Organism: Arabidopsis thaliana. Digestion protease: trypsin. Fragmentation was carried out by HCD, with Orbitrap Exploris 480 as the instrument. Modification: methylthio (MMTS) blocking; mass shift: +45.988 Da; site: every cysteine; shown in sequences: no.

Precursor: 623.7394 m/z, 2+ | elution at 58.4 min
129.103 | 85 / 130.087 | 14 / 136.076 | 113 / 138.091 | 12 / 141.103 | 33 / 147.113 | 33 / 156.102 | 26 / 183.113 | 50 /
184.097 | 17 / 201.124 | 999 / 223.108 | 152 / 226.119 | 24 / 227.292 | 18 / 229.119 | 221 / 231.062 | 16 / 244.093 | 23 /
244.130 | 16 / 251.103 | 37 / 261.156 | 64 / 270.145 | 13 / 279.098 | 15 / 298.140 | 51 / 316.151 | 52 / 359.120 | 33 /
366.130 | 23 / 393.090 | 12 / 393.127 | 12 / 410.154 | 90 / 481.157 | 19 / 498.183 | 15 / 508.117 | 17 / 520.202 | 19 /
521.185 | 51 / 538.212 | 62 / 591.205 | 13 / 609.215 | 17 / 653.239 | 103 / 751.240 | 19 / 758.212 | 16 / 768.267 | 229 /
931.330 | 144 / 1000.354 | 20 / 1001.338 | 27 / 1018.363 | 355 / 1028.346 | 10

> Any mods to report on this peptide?
Negative.

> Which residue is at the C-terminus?
Lysine [K].

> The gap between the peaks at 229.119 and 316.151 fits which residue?
The observed gap, 87.032, agrees with the residue mass of serine (S), 87.032.

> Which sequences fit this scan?
DLSYDDQCNK 99%

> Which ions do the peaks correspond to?
y1 = 147.11, y2 = 261.16, y3 = 410.15, y4 = 538.21, y5 = 653.24, y6 = 768.27, y7 = 931.33, y8 = 1018.36, b2 = 229.12, b3 = 316.15, y1-H2O = 129.10, y1-NH3 = 130.09, y2-NH3 = 244.13, y3-NH3 = 393.13, y4-H2O = 520.20, y4-NH3 = 521.19, y6-NH3 = 751.24, y8-H2O = 1000.35, y8-NH3 = 1001.34, b3-H2O = 298.14, a2 = 201.12, int. SY-CO = 223.11, int. DD = 231.06, int. DQ = 244.09, int. SY = 251.10, int. YD = 279.10, int. DDQ = 359.12, int. SYD = 366.13, int. DQC = 393.09, int. SYDD = 481.16, int. DDQC = 508.12, imm. Y = 136.08

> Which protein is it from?
Beta carbonic anhydrase 4 (BCA4, Q94CE4), residues 213 to 222; number of other genes with the same peptide: 3.